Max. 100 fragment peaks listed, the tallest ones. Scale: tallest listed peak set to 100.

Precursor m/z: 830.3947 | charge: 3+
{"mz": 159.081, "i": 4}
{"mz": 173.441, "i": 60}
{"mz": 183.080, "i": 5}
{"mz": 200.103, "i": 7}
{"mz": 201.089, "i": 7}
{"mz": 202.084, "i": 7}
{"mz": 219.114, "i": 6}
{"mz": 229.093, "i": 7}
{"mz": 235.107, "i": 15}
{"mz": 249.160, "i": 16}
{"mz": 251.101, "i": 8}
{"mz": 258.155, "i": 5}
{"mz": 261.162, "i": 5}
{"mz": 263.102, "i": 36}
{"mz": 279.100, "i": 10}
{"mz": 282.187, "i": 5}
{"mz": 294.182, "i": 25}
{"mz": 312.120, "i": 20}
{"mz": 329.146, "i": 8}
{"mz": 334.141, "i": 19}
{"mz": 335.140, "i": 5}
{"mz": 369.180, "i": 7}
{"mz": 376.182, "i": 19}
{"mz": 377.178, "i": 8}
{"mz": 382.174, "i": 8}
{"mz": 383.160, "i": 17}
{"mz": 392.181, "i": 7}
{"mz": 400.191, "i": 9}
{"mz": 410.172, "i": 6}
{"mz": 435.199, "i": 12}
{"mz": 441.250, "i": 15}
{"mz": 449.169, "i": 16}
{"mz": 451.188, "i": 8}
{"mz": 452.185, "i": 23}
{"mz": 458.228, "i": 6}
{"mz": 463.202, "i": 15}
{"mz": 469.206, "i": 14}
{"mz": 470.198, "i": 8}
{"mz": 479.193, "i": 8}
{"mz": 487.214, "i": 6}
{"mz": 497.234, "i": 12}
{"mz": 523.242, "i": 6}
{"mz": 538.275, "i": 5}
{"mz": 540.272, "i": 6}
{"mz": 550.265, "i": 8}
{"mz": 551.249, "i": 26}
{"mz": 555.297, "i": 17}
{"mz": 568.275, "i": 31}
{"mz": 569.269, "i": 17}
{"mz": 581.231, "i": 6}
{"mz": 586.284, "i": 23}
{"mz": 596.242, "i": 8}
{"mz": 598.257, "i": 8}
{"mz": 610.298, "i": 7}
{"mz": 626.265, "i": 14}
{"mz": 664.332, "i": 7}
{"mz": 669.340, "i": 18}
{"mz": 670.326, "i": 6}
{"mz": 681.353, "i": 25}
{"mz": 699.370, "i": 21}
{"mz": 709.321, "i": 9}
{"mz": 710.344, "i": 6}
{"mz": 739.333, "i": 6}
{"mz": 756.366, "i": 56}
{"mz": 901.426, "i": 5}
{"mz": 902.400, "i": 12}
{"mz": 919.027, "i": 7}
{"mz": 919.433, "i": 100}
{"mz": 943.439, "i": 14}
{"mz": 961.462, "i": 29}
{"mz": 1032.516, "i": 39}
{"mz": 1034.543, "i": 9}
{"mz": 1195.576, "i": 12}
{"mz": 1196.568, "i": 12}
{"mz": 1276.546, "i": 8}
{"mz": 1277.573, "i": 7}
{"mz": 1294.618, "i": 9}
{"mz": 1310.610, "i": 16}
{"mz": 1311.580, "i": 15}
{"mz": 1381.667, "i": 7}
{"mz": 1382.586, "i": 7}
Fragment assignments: y2+ +FK 294.182 | y3+ +F 441.250 | y4+ +N 555.297 | y5+ +N 669.340 | y6+ +S 756.366 | y7+ +Y 919.433 | y8+ +I 1032.516 | y9+ +Y 1195.576 | y10+ +D 1310.610 | b2+ +QA 200.103 | b3+ +E 329.146 | b5+ +AS 487.214 | b6+ +V 586.284 | b7+ +L 699.370 | b9+ +FD 961.462 | y4-NH3+ 538.275 | y6-NH3+ 739.333 | y7-H2O+ 901.426 | y7-NH3+ 902.400 | b2-NH3+ 183.080 | b3-NH3+ 312.120 | b4-H2O+ 382.174 | b4-NH3+ 383.160 | b5-H2O+ 469.206 | b6-H2O+ 568.275 | b7-H2O+ 681.353 | b12-NH3+ 1277.573 | internal-AE 201.089 | internal-SN 202.084 | internal-FA 219.114 | internal-NN 229.093 | internal-FD-CO 235.107 | internal-YS 251.101 | internal-LF 261.162 | internal-FD 263.102 | internal-DY 279.100 | internal-DFA 334.141 | internal-DYI 392.181 | internal-FDF 410.172 | internal-DFAD 449.169 | internal-YSNN 479.193
Call: QAEASVLFDFADYIYSNNFFK
Estimated confidence: 0.99
Modifications: none; Share of listed intensity explained: 61%; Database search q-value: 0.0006; Protein's organism: Fusobacterium nucleatum

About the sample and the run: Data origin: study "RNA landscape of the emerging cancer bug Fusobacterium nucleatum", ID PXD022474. Organism of origin: Fusobacterium nucleatum subsp. nucleatum ATCC 23726. Conditions of this sample: strain: ATCC 23726. Digested with trypsin. The mass spectrometer used was Orbitrap Fusion, with HCD as the fragmentation method.